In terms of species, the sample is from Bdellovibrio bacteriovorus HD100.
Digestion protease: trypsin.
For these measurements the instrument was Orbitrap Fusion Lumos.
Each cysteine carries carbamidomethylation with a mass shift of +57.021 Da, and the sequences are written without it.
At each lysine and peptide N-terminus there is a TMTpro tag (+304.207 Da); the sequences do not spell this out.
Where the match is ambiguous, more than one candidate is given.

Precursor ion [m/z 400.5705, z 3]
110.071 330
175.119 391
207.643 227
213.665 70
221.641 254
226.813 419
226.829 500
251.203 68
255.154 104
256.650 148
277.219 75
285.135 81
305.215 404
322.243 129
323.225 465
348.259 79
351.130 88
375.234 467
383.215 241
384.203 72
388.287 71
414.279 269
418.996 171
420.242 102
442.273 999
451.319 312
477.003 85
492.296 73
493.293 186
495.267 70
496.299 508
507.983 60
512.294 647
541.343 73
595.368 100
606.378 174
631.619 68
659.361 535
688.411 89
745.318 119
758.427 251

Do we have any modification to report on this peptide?
No, there is none to report.

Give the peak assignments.
| m/z | ion |
|---|---|
| 175.12 | y1 +R |
| 375.23 | y3 +SI |
| 512.29 | y4 +H |
| 256.65 | y4^2 |
| 659.36 | y5 +F |
| 758.43 | y6 +V |
| 442.27 | b1 +H |
| 221.64 | b1^2 |
| 541.34 | b2 +V |
| 688.41 | b3 +F |
| 495.27 | y4-NH3 |
| 414.28 | a1 |
| 285.14 | internal FH |
| 384.20 | internal VFH |
| 110.07 | H immonium |
| 305.22 | whole tag |

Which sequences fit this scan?
HVFHSIR
Chance of being right: 99%

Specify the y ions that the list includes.
y1, y3, y4, y5 and y6.

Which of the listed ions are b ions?
b1, b2 and b3.